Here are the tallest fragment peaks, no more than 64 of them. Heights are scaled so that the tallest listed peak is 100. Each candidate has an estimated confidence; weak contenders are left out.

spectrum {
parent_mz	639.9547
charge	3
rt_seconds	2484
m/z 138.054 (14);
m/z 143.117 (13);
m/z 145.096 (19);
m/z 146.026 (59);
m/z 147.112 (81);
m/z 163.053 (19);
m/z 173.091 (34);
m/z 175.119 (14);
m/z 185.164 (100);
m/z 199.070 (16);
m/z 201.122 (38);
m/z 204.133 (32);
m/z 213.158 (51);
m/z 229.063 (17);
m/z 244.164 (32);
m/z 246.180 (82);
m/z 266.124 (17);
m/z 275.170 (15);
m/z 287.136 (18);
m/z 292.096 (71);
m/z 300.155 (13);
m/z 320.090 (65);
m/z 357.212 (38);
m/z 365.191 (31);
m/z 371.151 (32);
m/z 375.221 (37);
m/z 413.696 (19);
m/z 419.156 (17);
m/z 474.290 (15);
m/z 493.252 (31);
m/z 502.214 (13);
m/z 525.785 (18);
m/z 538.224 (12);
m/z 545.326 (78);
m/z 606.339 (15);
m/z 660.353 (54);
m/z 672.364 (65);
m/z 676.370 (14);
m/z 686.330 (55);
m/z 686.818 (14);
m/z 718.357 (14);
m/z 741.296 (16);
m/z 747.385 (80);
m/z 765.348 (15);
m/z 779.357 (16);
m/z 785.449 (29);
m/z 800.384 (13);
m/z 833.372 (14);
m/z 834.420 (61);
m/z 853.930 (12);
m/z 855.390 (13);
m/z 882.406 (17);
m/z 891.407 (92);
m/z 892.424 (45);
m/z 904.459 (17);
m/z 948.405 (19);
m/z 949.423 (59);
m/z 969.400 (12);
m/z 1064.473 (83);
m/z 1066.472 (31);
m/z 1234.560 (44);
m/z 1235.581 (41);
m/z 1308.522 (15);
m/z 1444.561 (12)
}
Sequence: unknown
Measured neutral mass: 1916.842 Da

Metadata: organism=Homo sapiens. Sample conditions: material: brain tissue, Brodmann area 39; extract: sarkosyl-insoluble fraction; clinical group: corticobasal degeneration. For digestion, trypsin was used. Acquisition details: instrument Q Exactive HF, fragmentation HCD.